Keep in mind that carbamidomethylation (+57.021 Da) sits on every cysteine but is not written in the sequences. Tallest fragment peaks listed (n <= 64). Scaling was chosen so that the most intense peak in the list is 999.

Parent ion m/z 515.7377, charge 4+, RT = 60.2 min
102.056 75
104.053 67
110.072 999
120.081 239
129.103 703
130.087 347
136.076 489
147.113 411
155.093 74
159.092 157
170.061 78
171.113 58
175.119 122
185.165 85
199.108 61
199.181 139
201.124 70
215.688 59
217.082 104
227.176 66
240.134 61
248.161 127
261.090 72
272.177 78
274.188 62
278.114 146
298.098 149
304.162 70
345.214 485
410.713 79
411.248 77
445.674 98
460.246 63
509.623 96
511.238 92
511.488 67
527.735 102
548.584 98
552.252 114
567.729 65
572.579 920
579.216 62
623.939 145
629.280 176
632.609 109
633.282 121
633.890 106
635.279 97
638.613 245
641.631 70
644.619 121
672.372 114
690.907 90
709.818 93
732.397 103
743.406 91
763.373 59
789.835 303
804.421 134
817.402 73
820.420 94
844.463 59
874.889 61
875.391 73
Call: HCEFCRPFFYRDPTK
Assignment confidence: 99%
Protein match: Laminin subunit beta-2 (Lamb2, Q61292)
Organism: Mus musculus
Precursor neutral mass: 2058.922 Da
Ions assigned:
  147.11 y(1)
  248.16 y(2)
  345.21 y(3)
  817.40 y(12)²⁺
  641.63 y(14)³⁺
  298.10 b(2)
  445.67 b(6)²⁺
  572.58 b(12)³⁺
  638.61 b(14)³⁺
  129.10 y(1)-H2O
  130.09 y(1)-NH3
  511.24 p-H2O⁴⁺
  171.11 PT-CO internal
  199.11 PT internal
  102.06 Imm-E
  110.07 Imm-H
  120.08 Imm-F
  136.08 Imm-Y
  511.49 p-H2O⁴⁺ iso1

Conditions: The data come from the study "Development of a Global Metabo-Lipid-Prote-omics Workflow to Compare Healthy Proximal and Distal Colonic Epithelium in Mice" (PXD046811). Source organism: Mus musculus. Conditions of this sample: genotype: wild type; health: healthy. Cleavage enzyme: trypsin. Instrument and fragmentation method: Q Exactive HF-X, HCD.